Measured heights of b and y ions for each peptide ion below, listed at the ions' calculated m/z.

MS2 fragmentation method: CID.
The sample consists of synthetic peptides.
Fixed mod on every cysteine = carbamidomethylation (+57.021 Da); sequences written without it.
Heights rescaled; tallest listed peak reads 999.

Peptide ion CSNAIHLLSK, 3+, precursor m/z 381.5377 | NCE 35
147.11  187 <y1>
230.66  94 <y4(2+)>
234.14  125 <y2>
248.07  187 <b2>
299.19  593 <y5(2+)>
342.15  406 <b6(2+)>
347.23  219 <y3>
355.73  437 <y6(2+)>
391.25  406 <y7(2+)>
398.69  219 <b7(2+)>
433.15  343 <b4>
448.27  999 <y8(2+)>
455.23  94 <b8(2+)>
460.31  468 <y4>
491.79  937 <y9(2+)>
498.75  281 <b9(2+)>
546.23  125 <b5>
597.37  406 <y5>
683.29  62 <b6>
710.46  94 <y6>

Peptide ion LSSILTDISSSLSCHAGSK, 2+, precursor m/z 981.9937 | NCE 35
291.17  21 <y3>
362.20  52 <y4>
401.24  42 <b4>
499.26  83 <y5>
514.32  21 <b5>
560.76  21 <y11(2+)>
615.37  21 <b6>
617.30  52 <y12(2+)>
659.29  177 <y6>
674.81  42 <y13(2+)>
725.34  42 <y14(2+)>
730.40  166 <b7>
746.33  395 <y7>
781.88  156 <y15(2+)>
801.40  21 <b15(2+)>
838.42  42 <y16(2+)>
843.48  104 <b8>
859.41  135 <y8>
865.42  31 <b17(2+)>
881.94  166 <y17(2+)>
908.94  42 <b18(2+)>
925.45  62 <y18(2+)>
930.51  94 <b9>
946.44  323 <y9>
1017.55  21 <b10>
1033.47  448 <y10>
1104.58  10 <b11>
1120.51  999 <y11>
1217.66  42 <b12>
1233.59  500 <y12>
1304.69  21 <b13>
1348.62  406 <y13>
1449.66  500 <y14>
1562.75  166 <y15>
1601.78  62 <b15>
1672.82  83 <b16>
1675.83  21 <y16>
1729.84  10 <b17>
1816.87  10 <b18>

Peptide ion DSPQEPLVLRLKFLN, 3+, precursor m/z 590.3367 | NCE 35
606.89  562 <y10(2+)>
671.42  375 <y11(2+)>
735.45  187 <y12(2+)>
783.97  999 <y13(2+)>
979.51  62 <b9>

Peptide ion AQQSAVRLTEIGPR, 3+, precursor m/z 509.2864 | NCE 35
200.10  90 <b2>
328.16  30 <b3>
329.19  50 <y3>
371.20  10 <b7(2+)>
415.19  10 <b4>
427.75  20 <b8(2+)>
442.28  60 <y4>
471.28  40 <y8(2+)>
478.27  40 <b9(2+)>
486.23  50 <b5>
520.81  70 <y9(2+)>
542.79  40 <b10(2+)>
556.33  50 <y10(2+)>
571.32  50 <y5>
585.30  10 <b6>
599.85  300 <y11(2+)>
627.84  10 <b12(2+)>
663.88  999 <y12(2+)>
672.37  10 <y6>